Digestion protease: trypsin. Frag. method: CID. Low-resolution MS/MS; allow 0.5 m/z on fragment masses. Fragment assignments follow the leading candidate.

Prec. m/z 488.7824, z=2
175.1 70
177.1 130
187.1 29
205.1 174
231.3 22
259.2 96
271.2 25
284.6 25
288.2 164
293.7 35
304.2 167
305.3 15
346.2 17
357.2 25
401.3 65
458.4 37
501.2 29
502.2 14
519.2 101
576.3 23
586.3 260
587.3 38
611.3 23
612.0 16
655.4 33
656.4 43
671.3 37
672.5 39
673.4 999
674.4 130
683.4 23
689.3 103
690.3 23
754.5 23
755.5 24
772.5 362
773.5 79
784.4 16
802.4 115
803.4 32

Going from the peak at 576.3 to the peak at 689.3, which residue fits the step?
The match is leucine or isoleucine (L/I): gap 113.0, residue mass 113.1.

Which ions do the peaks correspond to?
175.1 y1
177.1 a2
187.1 b2-H2O
205.1 b2
271.2 y2-NH3
288.2 y2
293.7 y5^2+
304.2 b3
401.3 y3
458.4 y4
501.2 b5-H2O
519.2 b5
576.3 b6
586.3 y5
587.3 y5 13C
655.4 y6-H2O
656.4 y6-NH3
671.3 b7-H2O
673.4 y6
674.4 y6 13C
689.3 b7
690.3 b7 13C
754.5 y7-H2O
755.5 y7-NH3
772.5 y7
773.5 y7 13C
784.4 b8-H2O
802.4 b8
803.4 b8 13C

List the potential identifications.
GFVSQGIIR (99%)

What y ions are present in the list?
y1, y2, y3, y4, y5, y6 and y7.

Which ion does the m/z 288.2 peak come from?
m/z 288.2 = y2; the last 2 residues (IR), charge 1+.